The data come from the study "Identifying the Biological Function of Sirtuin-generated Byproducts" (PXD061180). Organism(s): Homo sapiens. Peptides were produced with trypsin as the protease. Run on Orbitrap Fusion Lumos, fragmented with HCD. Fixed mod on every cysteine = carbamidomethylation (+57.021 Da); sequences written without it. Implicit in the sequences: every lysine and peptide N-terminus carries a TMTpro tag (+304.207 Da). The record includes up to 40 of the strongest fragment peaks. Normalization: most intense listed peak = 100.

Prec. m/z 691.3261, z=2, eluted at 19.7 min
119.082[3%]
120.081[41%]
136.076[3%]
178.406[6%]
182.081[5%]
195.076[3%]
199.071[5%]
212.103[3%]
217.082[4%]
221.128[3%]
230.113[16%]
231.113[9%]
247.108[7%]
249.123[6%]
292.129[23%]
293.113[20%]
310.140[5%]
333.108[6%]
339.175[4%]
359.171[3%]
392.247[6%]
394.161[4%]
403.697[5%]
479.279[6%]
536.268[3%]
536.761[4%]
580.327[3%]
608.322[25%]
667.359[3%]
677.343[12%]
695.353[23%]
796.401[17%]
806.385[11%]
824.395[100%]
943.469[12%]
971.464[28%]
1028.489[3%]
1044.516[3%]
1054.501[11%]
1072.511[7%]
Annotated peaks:
* 182.081 = y1
* 310.140 = y2
* 392.247 = b1
* 479.279 = b2
* 608.322 = b3
* 695.353 = b4
* 824.395 = b5
* 971.464 = b6
* 1072.511 = b7
* 292.129 = y2-H2O
* 293.113 = y2-NH3
* 394.161 = y3-NH3
* 677.343 = b4-H2O
* 806.385 = b5-H2O
* 1054.501 = b7-H2O
* 580.327 = a3
* 667.359 = a4
* 796.401 = a5
* 943.469 = a6
* 1044.516 = a7
* 199.071 = SE-H2O internal
* 212.103 = TQ-H2O internal
* 217.082 = SE internal
* 221.128 = FT-CO internal
* 230.113 = TQ internal
* 231.113 = FT-H2O internal
* 249.123 = FT internal
* 120.081 = immonium F
* 136.076 = immonium Y
Peptide: SSESEFTQY (near certain, 99%)
PTMs: only the fixed ones
Chemical formula: C54[13C]7H89N11[15N]2O23
Share of listed intensity explained: 90%
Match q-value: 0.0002
Protein: Protein ITPRID2 (ITPRID2, P28290)
Position in protein: 649-657
Species: Homo sapiens
Measured neutral mass: 1380.638 Da
Peptide ends: one end was not made by the enzyme
Stretches of unproven order: none